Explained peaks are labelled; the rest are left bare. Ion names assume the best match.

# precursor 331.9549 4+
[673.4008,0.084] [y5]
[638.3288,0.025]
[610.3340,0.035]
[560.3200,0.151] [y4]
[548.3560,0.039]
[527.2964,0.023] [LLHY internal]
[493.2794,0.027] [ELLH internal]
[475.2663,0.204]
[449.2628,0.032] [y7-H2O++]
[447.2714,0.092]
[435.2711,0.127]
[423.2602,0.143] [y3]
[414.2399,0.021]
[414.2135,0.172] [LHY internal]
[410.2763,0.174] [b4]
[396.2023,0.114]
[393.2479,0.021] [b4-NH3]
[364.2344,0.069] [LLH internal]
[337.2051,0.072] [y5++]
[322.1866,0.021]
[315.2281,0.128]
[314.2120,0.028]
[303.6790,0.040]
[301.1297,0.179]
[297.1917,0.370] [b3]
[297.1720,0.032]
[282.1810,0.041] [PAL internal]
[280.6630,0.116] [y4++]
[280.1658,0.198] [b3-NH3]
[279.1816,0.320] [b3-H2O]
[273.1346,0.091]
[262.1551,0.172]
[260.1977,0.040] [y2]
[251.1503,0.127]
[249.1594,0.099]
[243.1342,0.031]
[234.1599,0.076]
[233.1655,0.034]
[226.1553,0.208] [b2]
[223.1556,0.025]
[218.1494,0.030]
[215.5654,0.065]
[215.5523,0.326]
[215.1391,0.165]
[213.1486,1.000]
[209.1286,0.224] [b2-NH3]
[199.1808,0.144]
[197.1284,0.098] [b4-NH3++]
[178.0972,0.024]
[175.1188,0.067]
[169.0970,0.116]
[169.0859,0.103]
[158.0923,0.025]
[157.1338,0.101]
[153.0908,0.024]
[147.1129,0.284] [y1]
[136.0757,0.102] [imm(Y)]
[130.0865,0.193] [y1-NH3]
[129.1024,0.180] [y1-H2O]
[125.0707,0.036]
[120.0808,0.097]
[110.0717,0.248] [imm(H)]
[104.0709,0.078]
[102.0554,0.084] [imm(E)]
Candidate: KPALELLHYLK
Est. probability: 99%
Alternative assignments: nothing close
Precursor error: -0.7 ppm
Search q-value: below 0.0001
Protein match: Small ribosomal subunit protein mS29 (DAP3, P51398)
Protein positions: 103-113
Neutral mass: 1323.790 Da
Order taken from the database: K1-P2, E5-L6

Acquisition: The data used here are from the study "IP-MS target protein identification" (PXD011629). The sample: material: SDS-PAGE gel band of immunoprecipitate; treatment: immunoprecipitation with monoclonal antibody; extract: antibody pull-down, in-gel digest. The digesting enzyme was trypsin. The method of fragmentation was HCD.